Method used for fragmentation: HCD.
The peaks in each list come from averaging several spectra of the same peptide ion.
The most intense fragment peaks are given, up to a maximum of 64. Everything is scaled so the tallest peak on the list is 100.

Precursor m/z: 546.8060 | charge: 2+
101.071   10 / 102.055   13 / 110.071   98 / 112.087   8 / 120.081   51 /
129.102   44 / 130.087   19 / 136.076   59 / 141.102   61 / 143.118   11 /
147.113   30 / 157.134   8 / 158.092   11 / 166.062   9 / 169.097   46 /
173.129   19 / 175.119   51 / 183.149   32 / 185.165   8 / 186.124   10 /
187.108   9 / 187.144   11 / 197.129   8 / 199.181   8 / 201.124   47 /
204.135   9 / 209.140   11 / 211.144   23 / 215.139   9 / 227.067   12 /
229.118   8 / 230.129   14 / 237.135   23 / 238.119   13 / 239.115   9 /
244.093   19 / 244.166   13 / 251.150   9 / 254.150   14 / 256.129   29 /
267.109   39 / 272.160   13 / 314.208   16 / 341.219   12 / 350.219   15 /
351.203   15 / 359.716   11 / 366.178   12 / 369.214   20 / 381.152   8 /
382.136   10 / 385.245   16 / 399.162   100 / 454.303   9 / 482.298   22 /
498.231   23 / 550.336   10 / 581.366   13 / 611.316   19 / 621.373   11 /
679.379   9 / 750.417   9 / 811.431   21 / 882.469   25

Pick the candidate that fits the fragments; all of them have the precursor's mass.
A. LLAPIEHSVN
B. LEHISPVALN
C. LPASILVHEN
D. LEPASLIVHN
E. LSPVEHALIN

C - LPASILVHEN.

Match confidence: 99%
Marked peaks:
399.162 y3
110.071 Imm-H
183.149 a2
256.129 int PAS
882.469 y8
498.231 y4
211.144 b2
482.298 b5
811.431 y7
369.214 b4
244.093 y2-H2O
611.316 y5
314.208 int SIL
385.245 int ASIL
351.203 b4-H2O
350.219 int LVH
254.150 int ASI-H2O
272.160 int ASI
581.366 int PASILV
102.055 Imm-E
238.119 int PAS-H2O
341.219 a4
366.178 int VHE
382.136 y3-NH3
454.303 a5
381.152 y3-H2O